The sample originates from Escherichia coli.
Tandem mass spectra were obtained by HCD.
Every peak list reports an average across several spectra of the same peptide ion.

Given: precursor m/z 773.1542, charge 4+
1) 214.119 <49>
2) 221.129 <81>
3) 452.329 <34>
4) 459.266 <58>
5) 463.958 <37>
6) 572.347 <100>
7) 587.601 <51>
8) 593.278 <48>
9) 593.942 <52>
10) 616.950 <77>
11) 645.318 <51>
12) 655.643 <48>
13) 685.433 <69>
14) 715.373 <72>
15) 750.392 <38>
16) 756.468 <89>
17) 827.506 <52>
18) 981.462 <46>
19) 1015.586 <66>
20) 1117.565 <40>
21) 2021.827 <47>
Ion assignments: 459.266 y4; 572.347 y5; 685.433 y6; 756.468 y7; 827.506 y8; 1015.586 y10; 616.950 b16+++; 981.462 b17++
Assignment: ERMNIPVFHDDQHGTAIISTAAILNGLR
Est. probability: 0.90
Close rivals: nothing close
Modified residues: none
Formula: C134H217N41O41S
Backbone bonds with an ion: 8 of 27
From protein: NADP-dependent malic enzyme (maeB, P76558)
Residues: 152-179
Taxon: Escherichia coli
Order taken from the database: E1-A16, S19-T20, N25-R28